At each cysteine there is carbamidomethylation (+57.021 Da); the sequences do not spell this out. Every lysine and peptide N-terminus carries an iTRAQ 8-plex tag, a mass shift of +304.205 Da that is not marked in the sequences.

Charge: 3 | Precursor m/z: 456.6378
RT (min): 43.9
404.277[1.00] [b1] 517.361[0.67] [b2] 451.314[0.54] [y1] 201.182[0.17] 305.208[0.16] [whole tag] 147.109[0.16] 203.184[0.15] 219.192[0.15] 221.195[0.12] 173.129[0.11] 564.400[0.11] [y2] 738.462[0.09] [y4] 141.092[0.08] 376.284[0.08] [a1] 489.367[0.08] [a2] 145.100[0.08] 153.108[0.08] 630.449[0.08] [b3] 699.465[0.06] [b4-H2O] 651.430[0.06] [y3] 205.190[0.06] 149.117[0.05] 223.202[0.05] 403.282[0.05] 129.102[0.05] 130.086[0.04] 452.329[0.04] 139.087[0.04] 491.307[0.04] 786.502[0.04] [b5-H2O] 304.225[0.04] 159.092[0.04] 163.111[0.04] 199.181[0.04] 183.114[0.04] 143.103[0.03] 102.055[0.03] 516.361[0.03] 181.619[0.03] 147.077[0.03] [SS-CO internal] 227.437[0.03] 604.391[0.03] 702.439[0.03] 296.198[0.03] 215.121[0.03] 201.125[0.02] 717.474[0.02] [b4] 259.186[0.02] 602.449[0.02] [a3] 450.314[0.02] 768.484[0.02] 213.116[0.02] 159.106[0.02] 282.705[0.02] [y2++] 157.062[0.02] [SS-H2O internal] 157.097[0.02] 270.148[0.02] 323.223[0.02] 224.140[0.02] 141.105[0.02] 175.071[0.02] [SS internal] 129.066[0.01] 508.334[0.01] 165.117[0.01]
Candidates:
* VLISSLK, fairly high, 90%
Modifications: only the fixed ones | Molecular formula: C49[13C]14H114N14[15N]2O16 | Matched intensity: 58% | Bond coverage: 6 of 6 | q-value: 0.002 | Order not shown by the fragments: none

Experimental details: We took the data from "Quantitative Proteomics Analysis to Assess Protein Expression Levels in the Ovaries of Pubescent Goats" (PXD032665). The biological source of the sample is Capra hircus. Conditions of this sample: strain: Anhui white goat; material: ovary; itraq mix: prepubertal and pubertal ovaries. Digestion: trypsin. Note that the instrument was Q Exactive HF.